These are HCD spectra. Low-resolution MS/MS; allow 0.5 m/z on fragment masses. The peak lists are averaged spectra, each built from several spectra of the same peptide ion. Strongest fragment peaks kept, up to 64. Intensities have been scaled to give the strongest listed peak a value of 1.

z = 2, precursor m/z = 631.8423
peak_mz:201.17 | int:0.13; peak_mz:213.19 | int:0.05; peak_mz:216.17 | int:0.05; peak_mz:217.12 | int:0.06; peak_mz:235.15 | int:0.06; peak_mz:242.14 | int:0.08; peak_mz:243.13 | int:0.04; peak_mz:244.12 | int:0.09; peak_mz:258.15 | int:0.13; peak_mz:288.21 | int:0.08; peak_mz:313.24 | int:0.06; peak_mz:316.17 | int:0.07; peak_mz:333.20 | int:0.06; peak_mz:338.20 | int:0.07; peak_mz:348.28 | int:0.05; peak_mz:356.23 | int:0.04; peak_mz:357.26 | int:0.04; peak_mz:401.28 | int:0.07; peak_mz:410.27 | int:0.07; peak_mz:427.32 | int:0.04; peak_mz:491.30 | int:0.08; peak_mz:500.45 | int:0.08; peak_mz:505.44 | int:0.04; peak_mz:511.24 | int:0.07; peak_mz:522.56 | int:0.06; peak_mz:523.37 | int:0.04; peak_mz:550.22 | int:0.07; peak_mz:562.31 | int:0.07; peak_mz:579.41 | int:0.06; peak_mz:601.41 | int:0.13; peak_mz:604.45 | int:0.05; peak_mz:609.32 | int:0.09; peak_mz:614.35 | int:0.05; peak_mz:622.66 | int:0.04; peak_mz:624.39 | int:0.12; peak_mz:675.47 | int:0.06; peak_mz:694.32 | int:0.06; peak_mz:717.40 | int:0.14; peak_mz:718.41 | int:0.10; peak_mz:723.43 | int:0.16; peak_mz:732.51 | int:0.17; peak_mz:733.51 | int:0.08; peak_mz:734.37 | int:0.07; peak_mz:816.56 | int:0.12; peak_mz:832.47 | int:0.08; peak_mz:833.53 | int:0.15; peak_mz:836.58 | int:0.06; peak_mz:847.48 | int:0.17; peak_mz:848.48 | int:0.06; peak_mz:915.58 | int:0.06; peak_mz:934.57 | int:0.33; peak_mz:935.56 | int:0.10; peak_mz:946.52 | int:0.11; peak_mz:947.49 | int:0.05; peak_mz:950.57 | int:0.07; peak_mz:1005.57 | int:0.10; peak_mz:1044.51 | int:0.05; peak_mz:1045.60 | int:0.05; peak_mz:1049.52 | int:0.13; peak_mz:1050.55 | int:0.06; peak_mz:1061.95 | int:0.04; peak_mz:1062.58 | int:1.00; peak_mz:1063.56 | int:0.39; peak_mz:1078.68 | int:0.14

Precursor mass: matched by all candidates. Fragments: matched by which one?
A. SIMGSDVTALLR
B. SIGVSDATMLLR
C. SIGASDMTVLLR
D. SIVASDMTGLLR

(C)
Number of matched b and y ions: 4 for A, 8 for B, 11 for C and 4 for D.

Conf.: near certain
Fragment ions:
201.17  b(2)
258.15  b(3)
288.21  y(2)
401.28  y(3)
500.45  y(4)
601.41  y(5)
732.51  y(6)
733.51  y(6) iso1
847.48  y(7)
848.48  y(7) iso1
934.57  y(8)
935.56  y(8) iso1
1005.57  y(9)
1044.51  y(10)-H2O
1062.58  y(10)
1063.56  y(10) iso1